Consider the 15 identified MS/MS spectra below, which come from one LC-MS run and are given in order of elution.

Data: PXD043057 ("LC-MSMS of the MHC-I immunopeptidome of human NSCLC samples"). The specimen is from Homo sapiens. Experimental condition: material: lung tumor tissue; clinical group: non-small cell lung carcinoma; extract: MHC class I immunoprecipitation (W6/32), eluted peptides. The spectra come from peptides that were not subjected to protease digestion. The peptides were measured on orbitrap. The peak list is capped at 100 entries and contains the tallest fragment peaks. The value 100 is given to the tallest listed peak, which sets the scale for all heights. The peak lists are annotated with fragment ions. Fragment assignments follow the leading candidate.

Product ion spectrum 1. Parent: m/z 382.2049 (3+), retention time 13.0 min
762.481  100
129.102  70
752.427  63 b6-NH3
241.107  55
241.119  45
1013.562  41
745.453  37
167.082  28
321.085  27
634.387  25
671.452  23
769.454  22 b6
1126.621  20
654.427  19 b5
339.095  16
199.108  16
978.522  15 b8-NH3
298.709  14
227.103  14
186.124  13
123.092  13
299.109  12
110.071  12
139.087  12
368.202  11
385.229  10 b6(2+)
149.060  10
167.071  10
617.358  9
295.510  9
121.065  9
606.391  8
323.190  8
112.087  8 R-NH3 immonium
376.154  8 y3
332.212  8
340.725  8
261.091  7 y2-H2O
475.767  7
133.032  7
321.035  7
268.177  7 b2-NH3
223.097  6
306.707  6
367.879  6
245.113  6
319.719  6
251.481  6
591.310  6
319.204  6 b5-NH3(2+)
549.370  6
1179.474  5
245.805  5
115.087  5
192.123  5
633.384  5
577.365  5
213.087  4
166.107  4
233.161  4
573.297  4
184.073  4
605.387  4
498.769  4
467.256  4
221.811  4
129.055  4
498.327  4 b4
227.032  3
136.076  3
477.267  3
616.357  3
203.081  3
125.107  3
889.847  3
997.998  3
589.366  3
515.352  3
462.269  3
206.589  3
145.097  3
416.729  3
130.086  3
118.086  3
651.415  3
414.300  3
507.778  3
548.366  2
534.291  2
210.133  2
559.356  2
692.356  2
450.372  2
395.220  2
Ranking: {"KRRGRDPEM": "90%"}
Monoisotopic mass: 1143.5931 Da
Share of listed intensity explained: 16%
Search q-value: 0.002
From protein: T-cell surface glycoprotein CD3 zeta chain (CD247, P20963)
Species: Homo sapiens
Measured neutral mass: 1143.593 Da

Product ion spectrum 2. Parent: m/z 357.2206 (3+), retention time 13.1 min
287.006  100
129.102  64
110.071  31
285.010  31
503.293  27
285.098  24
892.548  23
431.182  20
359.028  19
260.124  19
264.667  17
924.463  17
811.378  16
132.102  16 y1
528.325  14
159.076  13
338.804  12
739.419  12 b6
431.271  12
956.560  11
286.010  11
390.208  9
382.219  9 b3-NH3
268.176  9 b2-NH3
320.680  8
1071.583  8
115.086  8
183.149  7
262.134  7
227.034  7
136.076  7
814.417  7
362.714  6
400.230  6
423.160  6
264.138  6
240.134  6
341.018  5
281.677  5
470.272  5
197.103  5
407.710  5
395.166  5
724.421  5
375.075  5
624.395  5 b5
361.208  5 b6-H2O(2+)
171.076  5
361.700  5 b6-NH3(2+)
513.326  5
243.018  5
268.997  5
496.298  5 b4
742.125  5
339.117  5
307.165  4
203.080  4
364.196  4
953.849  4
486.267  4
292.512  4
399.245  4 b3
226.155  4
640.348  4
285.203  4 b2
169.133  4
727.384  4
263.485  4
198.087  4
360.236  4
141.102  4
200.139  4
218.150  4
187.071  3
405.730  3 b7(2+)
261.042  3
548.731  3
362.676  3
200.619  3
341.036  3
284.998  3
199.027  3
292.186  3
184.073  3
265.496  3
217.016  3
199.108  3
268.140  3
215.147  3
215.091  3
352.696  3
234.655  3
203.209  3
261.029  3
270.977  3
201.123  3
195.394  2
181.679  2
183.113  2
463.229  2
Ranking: {"KRNPKDAKL": "90%"}
Monoisotopic mass: 1068.6404 Da
Share of listed intensity explained: 9%
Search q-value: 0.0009
From protein: Stress-induced-phosphoprotein 1 (STIP1, P31948)
Species: Homo sapiens
Measured neutral mass: 1068.640 Da

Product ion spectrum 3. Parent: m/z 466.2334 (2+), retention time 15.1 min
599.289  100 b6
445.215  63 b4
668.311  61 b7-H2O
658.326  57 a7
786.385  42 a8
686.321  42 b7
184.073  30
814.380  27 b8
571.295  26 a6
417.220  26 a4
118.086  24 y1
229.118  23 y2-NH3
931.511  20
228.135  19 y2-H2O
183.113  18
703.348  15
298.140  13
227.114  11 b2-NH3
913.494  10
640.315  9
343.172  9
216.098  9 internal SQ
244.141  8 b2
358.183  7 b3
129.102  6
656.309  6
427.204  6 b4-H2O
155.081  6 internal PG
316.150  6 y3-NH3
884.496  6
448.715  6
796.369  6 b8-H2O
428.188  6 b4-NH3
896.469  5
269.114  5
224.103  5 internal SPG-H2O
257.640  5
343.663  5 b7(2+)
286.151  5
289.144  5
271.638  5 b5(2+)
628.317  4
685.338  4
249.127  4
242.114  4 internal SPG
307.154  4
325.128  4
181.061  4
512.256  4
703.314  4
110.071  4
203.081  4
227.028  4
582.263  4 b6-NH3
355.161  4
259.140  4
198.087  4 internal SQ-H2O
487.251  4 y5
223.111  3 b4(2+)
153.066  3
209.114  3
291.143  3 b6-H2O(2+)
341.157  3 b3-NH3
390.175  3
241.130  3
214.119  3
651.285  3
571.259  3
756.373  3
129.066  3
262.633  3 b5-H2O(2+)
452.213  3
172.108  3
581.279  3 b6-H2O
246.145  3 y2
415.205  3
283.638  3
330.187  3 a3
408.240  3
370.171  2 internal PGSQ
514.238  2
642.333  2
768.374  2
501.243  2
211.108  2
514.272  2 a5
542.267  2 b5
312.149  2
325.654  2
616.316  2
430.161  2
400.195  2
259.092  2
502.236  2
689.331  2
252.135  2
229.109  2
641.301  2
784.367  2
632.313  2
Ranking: {"SRNSPGSQV": "99%"}
Monoisotopic mass: 930.4519 Da
Share of listed intensity explained: 67%
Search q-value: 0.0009
From protein: 5'-3' exoribonuclease 2 (XRN2, Q9H0D6)
Species: Homo sapiens
Measured neutral mass: 930.452 Da

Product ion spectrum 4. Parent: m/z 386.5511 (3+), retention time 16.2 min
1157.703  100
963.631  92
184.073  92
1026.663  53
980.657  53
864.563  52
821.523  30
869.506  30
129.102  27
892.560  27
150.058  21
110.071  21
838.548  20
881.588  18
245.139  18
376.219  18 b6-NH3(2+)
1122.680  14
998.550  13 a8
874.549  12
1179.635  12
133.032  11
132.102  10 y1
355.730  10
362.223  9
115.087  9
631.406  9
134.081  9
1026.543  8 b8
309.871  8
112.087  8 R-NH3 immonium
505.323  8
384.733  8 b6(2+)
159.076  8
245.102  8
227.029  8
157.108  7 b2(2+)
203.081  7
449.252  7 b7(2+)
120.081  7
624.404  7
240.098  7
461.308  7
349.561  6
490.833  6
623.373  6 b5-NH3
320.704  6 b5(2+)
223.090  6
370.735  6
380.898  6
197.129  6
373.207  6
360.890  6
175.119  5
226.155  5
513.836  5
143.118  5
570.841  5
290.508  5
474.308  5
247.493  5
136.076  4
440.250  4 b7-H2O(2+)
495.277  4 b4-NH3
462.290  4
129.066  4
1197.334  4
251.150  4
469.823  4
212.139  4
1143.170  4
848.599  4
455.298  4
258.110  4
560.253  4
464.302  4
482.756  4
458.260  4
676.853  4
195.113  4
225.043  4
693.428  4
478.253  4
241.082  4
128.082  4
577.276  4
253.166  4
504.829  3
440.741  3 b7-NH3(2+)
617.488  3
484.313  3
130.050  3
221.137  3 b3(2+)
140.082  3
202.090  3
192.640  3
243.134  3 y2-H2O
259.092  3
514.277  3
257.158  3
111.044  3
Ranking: {"RRQAKQEEL": "90%"}
Monoisotopic mass: 1156.6313 Da
Share of listed intensity explained: 10%
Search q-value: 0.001
From protein: [F-actin]-monooxygenase MICAL3 (MICAL3, Q7RTP6)
Species: Homo sapiens
Measured neutral mass: 1156.631 Da

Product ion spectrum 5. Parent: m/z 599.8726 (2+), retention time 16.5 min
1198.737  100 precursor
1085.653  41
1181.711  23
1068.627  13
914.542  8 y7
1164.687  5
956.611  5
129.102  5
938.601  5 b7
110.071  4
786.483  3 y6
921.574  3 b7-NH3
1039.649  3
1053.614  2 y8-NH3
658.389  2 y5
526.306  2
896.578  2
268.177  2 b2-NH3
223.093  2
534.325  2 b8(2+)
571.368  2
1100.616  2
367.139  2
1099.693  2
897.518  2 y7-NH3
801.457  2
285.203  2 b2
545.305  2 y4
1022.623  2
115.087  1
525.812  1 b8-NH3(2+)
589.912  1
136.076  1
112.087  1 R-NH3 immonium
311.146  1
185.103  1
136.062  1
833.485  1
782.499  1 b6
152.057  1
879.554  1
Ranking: {"KRQKIQREL": "90%"}
Monoisotopic mass: 1197.7306 Da
Share of listed intensity explained: 52%
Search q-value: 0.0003
From protein: Zinc finger CCCH domain-containing protein 13 (ZC3H13, Q5T200)
Species: Homo sapiens
Measured neutral mass: 1197.731 Da

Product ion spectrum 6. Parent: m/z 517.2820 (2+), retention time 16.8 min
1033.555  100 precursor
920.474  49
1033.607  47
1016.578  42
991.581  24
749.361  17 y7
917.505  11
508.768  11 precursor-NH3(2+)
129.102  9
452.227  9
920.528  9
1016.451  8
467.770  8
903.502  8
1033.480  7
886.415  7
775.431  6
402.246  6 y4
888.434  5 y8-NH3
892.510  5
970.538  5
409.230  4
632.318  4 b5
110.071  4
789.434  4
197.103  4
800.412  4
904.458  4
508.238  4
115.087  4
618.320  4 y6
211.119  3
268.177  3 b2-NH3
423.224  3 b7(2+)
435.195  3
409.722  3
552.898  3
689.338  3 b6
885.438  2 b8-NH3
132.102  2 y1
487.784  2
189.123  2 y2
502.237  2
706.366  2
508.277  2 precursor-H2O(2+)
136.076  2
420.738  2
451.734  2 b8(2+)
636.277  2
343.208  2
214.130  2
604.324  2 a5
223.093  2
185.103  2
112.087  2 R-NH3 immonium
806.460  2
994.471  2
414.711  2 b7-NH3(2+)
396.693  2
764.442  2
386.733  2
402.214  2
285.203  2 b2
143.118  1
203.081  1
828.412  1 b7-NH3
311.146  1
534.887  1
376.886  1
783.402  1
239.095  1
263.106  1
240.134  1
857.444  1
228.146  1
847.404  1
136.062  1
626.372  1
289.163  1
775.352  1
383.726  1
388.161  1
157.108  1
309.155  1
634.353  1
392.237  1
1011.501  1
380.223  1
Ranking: {"KRMSEGRGL": "90%"}
Monoisotopic mass: 1032.5498 Da
Share of listed intensity explained: 33%
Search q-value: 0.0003
From protein: Scaffold attachment factor B1 (SAFB, Q15424)
Species: Homo sapiens
Measured neutral mass: 1032.549 Da

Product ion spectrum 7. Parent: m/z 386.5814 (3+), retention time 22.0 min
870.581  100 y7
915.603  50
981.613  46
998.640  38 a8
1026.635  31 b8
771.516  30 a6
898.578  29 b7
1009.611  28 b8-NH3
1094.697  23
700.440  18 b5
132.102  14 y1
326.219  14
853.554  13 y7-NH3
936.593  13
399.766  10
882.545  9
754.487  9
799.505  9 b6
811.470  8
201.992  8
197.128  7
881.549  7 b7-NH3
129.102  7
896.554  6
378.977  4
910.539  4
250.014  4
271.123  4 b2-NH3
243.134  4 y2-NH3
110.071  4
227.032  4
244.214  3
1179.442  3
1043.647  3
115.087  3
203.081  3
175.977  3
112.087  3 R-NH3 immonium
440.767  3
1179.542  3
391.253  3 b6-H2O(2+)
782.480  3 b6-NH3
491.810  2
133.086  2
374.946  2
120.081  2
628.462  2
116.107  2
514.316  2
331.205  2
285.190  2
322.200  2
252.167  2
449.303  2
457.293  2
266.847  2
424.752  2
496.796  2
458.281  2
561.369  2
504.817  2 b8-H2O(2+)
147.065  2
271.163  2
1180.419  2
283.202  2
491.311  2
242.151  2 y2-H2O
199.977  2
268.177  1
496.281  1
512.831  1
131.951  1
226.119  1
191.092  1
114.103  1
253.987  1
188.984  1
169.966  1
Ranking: {"MRKKRVVQL": "98%"}
Monoisotopic mass: 1156.7227 Da
Share of listed intensity explained: 52%
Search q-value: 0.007
From protein: Schlafen family member 11 (SLFN11, Q7Z7L1)
Species: Homo sapiens
Measured neutral mass: 1156.722 Da

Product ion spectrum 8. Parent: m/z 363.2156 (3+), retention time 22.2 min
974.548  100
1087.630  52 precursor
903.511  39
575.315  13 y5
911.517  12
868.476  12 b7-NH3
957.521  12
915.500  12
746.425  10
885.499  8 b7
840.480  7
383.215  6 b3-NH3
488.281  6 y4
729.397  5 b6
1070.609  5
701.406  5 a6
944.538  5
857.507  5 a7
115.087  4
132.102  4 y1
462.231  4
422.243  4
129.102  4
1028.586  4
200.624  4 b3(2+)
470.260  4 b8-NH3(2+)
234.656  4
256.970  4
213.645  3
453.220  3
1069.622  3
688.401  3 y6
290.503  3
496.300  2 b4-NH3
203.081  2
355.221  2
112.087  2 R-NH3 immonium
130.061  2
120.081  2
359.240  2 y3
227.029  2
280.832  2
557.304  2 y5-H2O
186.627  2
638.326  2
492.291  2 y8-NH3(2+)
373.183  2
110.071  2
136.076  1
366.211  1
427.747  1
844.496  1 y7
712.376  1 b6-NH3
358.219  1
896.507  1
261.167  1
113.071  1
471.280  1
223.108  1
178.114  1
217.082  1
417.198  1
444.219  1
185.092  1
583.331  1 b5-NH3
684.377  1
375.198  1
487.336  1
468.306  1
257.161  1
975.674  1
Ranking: {"SRRLSERAL": "99%"}
Monoisotopic mass: 1086.6258 Da
Share of listed intensity explained: 33%
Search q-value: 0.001
From protein: Dedicator of cytokinesis protein 8 (DOCK8, Q8NF50)
Species: Homo sapiens
Measured neutral mass: 1086.625 Da

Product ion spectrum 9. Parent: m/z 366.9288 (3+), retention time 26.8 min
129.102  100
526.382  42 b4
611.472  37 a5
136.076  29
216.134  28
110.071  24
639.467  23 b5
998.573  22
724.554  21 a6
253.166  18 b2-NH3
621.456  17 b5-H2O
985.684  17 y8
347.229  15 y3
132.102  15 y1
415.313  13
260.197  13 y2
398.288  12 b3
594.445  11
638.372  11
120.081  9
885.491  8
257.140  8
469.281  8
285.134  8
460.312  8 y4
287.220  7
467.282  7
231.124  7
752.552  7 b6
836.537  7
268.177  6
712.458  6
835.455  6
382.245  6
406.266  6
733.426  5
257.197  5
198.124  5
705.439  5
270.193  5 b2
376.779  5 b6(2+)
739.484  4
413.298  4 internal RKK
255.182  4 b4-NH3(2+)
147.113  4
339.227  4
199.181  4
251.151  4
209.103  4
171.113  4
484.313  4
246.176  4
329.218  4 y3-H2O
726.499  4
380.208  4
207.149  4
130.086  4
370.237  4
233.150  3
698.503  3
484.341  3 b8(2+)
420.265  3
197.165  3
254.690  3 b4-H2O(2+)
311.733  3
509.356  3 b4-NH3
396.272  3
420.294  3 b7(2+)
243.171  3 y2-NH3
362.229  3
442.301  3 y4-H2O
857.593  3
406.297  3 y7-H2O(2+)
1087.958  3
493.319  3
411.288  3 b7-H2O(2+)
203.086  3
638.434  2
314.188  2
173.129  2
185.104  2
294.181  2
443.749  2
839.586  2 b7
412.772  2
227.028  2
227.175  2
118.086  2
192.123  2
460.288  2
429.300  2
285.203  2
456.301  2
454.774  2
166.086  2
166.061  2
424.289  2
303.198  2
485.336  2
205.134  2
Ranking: {"IRKKILSKL": "99%"}
Monoisotopic mass: 1097.7648 Da
Share of listed intensity explained: 38%
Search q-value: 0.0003
From protein: E3 UFM1-protein ligase 1 (UFL1, O94874)
Species: Homo sapiens
Measured neutral mass: 1097.765 Da

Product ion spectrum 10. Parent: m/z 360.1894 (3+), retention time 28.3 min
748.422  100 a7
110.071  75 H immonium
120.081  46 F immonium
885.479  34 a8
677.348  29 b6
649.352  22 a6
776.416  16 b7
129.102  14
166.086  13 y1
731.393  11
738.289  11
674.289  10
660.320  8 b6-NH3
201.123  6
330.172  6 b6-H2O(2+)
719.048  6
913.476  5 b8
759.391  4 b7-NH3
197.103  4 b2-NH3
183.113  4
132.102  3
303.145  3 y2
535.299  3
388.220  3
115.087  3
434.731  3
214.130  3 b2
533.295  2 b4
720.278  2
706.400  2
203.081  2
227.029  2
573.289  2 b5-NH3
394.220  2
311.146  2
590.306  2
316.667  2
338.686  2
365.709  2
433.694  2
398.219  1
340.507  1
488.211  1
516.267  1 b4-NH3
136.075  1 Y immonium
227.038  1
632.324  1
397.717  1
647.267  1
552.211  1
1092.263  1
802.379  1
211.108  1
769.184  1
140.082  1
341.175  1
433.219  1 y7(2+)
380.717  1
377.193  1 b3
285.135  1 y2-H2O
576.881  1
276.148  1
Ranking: {"GRYRGSVHF": "99%"}
Monoisotopic mass: 1077.5468 Da
Share of listed intensity explained: 76%
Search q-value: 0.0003
From protein: (E3-independent) E2 ubiquitin-conjugating enzyme (UBE2O, Q9C0C9)
Species: Homo sapiens
Measured neutral mass: 1077.546 Da

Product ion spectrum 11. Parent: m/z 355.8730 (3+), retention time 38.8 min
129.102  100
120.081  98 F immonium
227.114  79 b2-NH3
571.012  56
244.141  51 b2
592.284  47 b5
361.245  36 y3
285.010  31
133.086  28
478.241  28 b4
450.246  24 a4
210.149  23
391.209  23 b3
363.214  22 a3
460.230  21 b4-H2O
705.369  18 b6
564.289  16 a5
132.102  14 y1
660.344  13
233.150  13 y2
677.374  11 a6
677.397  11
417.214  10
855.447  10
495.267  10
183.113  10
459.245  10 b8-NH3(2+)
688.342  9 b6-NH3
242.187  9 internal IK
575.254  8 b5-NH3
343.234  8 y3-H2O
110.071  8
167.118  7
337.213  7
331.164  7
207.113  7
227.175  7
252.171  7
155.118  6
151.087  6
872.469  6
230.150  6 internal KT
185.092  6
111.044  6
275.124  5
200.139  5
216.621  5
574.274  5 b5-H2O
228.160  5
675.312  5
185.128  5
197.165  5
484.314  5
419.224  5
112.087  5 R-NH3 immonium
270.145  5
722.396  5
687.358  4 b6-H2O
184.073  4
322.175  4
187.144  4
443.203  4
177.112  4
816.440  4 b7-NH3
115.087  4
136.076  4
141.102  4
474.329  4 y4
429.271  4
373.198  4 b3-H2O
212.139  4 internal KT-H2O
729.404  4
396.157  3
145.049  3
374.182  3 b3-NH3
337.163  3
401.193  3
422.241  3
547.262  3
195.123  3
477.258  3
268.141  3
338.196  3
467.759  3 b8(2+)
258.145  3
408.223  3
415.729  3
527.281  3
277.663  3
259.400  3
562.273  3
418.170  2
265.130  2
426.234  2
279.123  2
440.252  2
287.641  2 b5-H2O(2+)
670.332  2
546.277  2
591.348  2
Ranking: {"SRFSNIKTL": "99%"}
Monoisotopic mass: 1064.5978 Da
Share of listed intensity explained: 52%
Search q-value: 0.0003
From protein: 5'-3' exoribonuclease 1 (XRN1, Q8IZH2)
Species: Homo sapiens
Measured neutral mass: 1064.597 Da

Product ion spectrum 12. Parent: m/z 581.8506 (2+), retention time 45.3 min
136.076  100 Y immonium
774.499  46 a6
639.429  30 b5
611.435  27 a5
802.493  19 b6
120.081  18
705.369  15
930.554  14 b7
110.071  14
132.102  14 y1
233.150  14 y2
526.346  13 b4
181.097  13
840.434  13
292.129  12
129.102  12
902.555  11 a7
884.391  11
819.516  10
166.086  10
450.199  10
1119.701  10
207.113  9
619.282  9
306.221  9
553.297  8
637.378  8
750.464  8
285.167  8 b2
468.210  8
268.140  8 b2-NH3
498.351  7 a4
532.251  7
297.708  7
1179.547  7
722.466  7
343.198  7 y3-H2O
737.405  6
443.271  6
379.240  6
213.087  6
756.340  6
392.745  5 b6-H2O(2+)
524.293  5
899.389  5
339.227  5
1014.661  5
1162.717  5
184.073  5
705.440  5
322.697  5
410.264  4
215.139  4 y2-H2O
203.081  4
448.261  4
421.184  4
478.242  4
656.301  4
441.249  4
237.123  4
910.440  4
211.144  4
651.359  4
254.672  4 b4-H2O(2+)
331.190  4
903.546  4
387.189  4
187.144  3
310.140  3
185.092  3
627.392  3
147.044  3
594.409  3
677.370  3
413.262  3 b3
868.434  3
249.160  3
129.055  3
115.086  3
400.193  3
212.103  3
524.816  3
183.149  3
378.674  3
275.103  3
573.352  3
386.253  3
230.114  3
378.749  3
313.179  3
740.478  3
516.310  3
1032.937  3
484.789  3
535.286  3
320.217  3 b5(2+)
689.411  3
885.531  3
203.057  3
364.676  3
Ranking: {"QRKLIYQTL": "95%"}
Monoisotopic mass: 1161.6870 Da
Share of listed intensity explained: 43%
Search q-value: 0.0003
From protein: Poly(A)-specific ribonuclease PARN (PARN, O95453)
Species: Homo sapiens
Measured neutral mass: 1161.687 Da
Likely interfering peptide: AYSRVQYQF, 2+, precursor 581.29. Ions: 166.086 -> y1, 478.242 -> b4, 705.369 -> b6, 840.434 -> y6, 868.434 -> b7

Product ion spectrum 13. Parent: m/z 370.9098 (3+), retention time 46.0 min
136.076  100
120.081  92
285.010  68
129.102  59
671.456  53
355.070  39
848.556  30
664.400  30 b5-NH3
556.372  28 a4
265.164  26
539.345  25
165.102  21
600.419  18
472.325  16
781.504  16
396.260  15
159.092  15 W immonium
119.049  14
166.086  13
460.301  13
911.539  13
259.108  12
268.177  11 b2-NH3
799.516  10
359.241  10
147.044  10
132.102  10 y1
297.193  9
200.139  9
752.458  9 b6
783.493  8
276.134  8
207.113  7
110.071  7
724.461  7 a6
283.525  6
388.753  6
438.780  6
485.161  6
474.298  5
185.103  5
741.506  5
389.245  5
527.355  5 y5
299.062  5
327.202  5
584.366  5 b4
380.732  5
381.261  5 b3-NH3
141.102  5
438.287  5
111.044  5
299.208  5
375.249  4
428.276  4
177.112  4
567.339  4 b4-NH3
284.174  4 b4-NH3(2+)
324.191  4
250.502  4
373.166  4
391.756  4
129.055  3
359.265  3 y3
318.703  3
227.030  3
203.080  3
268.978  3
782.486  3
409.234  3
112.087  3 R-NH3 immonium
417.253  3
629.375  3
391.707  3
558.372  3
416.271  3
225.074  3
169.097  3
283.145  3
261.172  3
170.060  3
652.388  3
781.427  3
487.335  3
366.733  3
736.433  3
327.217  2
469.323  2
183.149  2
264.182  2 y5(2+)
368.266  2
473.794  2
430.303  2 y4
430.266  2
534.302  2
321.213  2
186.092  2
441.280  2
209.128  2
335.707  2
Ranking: {"KRLWPAKVL": "90%"}
Monoisotopic mass: 1109.7073 Da
Share of listed intensity explained: 13%
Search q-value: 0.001
From protein: PWWP domain-containing DNA repair factor 3A (PWWP3A, Q2TAK8)
Species: Homo sapiens
Measured neutral mass: 1109.708 Da
Likely interfering peptide: YFQAKIRAL, 3+, precursor 370.55. Ions: 359.241 -> y3, 472.325 -> y4, 600.419 -> y5, 671.456 -> y6, 799.516 -> y7

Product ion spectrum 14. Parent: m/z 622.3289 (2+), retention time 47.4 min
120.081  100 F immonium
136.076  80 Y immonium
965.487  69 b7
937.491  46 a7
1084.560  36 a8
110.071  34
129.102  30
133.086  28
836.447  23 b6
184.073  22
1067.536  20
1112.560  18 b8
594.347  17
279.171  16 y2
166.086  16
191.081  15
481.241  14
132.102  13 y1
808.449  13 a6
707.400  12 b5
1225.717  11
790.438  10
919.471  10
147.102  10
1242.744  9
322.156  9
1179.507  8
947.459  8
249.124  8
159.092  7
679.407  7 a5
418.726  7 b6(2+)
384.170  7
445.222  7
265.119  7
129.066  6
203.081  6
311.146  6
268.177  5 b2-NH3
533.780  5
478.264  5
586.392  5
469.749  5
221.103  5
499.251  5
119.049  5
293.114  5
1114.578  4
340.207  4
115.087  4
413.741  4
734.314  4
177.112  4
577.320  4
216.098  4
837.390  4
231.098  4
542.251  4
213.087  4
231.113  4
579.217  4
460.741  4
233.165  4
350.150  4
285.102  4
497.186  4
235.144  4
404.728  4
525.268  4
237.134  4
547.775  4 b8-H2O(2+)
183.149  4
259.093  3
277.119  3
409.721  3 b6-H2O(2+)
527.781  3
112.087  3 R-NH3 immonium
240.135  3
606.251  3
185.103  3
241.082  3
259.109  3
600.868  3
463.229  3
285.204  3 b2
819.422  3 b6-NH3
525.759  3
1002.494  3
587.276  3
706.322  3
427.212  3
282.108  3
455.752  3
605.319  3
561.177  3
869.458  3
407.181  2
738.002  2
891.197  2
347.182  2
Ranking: {"KRKMYEEFL": "99%"}
Monoisotopic mass: 1242.6431 Da
Share of listed intensity explained: 47%
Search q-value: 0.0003
Measured neutral mass: 1242.643 Da

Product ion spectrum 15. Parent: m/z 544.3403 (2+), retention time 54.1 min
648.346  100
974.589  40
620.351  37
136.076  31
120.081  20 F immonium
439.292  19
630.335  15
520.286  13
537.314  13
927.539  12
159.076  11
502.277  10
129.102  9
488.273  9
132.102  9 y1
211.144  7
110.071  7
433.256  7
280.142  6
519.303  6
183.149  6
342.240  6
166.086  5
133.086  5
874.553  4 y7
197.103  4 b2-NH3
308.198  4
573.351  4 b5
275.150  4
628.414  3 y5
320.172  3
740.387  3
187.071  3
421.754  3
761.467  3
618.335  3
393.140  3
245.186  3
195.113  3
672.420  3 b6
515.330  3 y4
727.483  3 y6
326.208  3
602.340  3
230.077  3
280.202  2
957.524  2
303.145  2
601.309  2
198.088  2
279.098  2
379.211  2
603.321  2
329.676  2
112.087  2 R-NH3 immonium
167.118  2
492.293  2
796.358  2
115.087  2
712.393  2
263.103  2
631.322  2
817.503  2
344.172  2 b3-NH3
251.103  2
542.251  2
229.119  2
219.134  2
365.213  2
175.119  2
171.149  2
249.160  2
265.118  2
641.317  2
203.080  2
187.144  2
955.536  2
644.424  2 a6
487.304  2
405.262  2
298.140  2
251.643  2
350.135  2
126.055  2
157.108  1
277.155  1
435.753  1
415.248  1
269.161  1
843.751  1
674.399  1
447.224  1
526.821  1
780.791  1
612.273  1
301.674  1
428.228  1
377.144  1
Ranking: {"GRFVLVQRL": "90%"}
Monoisotopic mass: 1086.6662 Da
Share of listed intensity explained: 11%
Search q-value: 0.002
From protein: Ras association domain-containing protein 7 (RASSF7, Q02833)
Species: Homo sapiens
Measured neutral mass: 1086.666 Da